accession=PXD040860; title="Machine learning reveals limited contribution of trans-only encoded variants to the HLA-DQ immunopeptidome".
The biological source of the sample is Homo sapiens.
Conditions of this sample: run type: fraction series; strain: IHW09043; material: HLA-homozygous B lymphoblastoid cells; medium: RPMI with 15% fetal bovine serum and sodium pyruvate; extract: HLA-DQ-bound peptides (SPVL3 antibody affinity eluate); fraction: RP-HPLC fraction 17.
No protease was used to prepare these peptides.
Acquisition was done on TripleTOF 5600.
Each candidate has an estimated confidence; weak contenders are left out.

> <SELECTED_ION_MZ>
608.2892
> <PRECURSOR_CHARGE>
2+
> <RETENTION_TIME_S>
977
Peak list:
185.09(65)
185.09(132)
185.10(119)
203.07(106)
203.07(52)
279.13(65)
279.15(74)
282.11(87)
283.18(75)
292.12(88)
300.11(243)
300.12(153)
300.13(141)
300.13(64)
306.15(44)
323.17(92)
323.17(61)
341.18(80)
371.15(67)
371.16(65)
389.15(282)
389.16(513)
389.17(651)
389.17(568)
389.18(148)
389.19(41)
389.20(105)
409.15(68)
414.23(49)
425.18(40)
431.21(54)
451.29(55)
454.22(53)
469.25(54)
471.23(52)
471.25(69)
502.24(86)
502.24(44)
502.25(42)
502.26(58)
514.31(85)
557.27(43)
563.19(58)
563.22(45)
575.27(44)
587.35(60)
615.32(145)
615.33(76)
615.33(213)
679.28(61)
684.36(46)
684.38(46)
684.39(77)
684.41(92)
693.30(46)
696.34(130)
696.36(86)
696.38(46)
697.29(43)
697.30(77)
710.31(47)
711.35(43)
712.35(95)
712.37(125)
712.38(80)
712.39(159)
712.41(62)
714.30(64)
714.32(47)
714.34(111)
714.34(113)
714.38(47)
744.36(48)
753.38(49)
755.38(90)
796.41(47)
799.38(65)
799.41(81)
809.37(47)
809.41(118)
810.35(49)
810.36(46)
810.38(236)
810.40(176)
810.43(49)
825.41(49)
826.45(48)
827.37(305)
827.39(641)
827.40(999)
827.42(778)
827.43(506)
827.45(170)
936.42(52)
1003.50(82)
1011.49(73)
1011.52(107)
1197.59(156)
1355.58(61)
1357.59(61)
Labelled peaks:
ion	m/z
y3 +SDA	292.12
y4 +P	389.17
y5 +L	502.25
y8 +NGA	744.36
y10 +KM	1003.50
b3 +DPK	341.18
b7	714.32
b8 +L	827.40
b10 +PS	1011.49
y4-H2O	371.15
b3-H2O	323.17
b4-H2O	454.22
b7-H2O	696.34
b7-NH3	697.30
b8-H2O	809.41
b8-NH3	810.38
a2	185.09
a8	799.41
int(PSD-H2O)	282.11
int(PSD)	300.12
int(KMNG)	431.21
int(PKMN)	471.23
Hits:
1. DPKMNGALPSDA, almost certain
Formula: C50H82N14O19S
Mass error: +3.0 ppm
Matched intensity: 27%
Bonds covered: 7 of 11
Species: Homo sapiens
Precursor neutral mass: 1214.564 Da
Stretches of unproven order: D1-P2, N5-A7, D11-A12